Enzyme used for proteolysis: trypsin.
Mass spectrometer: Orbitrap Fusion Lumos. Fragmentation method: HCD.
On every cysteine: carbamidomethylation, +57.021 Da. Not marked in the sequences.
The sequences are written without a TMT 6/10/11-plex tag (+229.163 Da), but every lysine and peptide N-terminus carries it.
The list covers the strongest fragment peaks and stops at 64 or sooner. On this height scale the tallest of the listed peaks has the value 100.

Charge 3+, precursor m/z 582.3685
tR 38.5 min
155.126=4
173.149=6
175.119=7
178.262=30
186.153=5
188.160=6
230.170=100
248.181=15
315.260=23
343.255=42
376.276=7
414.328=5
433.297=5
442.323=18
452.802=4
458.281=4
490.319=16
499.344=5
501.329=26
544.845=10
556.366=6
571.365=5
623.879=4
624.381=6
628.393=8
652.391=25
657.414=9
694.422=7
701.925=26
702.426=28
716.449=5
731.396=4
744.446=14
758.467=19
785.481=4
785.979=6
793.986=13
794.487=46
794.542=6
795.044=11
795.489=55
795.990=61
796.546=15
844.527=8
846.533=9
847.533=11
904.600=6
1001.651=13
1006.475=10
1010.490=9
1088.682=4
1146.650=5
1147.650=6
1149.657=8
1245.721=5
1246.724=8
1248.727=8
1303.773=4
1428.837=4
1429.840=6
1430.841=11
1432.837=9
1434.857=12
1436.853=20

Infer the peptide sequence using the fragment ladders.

Taking the precursor at m/z 582.3685 with its charge of 3+, we get a neutral mass of 1744.084 Da.

y ions read from the C-terminal end; the starting point is water plus a proton (19.018):
y1 376.276: +357.258 = K(+229.16)
y2 433.297: +57.021 = G
y3 490.319: +57.022 = G
y5 904.600: +414.281 = a gap that may be G + K(+229.16) (this step gives no order)
y6 1001.651: +97.051 = P
y7 1088.682: +87.031 = S
y ion 1303.773: +215.091 = a gap that may be N + T, or Q + S (this step gives no order)
MH+ minus the last y ion: 441.32 = a gap that may be L/I + V, after taking off the terminal +229.16 (this step gives no order)

b-ion ladder, read starting at the N-terminus, from a single proton (1.007):
b1 343.255: +342.248 = L/I with the terminal +229.16
b2 442.323: +99.068 = V
b3 499.344: +57.021 = G
b4 556.366: +57.022 = G
b5 657.414: +101.048 = T
b6 744.446: +87.032 = S

Partial sequence: LVGGTSP(414.281 Da)GGK. I and L are not distinguished.

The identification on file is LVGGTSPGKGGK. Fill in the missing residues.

GK(tmt) accounts for the 414.281 gap (calc. 414.279).
Its calculated mass is 1744.082 Da, and the precursor gives 1744.084.

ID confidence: 0.99
Annotated peaks: 230.17 (tag ion), 315.26 (a1), 343.26 (b1), 376.28 (y1), 414.33 (a2), 433.30 (y2), 442.32 (b2), 452.80 (y5++), 490.32 (y3), 499.34 (b3), 501.33 (y6++), 544.85 (y7++), 556.37 (b4), 623.88 (y9++), 624.38 (y9++ M+1), 628.39 (b9++), 652.39 (y10++), 657.41 (b5), 701.93 (y11++), 702.43 (y11++ M+1), 716.45 (a6), 744.45 (b6), 904.60 (y5), 1001.65 (y6), 1088.68 (y7), 1303.77 (y10)